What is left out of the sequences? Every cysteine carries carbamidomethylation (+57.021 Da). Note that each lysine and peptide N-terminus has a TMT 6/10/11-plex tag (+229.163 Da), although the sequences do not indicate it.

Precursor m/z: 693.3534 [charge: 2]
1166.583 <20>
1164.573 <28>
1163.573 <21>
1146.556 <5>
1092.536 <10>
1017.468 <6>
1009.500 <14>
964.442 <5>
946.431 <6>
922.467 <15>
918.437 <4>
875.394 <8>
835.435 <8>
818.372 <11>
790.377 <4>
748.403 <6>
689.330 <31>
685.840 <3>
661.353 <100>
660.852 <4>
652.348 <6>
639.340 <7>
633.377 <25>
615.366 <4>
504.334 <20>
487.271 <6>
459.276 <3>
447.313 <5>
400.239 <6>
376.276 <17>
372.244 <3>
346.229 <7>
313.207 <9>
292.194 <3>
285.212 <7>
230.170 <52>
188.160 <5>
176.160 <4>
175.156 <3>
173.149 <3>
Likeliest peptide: M(+15.99)SSSDEGAK (99%)
Modified residues: oxidation on M1 | Monoisotopic mass: 1384.6910 Da | Precursor error: +0.9 ppm | Backbone bonds with an ion: 8 of 8 | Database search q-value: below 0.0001 | Source protein: Sialidase-1 (NEU1, Q99519) | Position in protein: 99-107 | Taxon: Homo sapiens
Explained peaks: y1 (376.276), y2 (447.313), y3 (504.334), y4 (633.377), y5 (748.403), y6 (835.435), y7 (922.467), y8 (1009.500), y4-H2O (615.366), b2-CH4SO (400.239), b3-CH4SO (487.271), b5-CH4SO (689.330), b6-CH4SO (818.372), b7-CH4SO (875.394), b8-CH4SO (946.431), parent-CH4SO++ (661.353), tag ion (230.170)

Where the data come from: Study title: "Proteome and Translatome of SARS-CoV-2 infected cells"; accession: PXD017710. Species sampled: Homo sapiens. Experimental condition: run type: fraction series; material: cells; fraction: 3. Proteins were digested with trypsin. The fragmentation method was HCD, and the measurements were made on Q Exactive HF.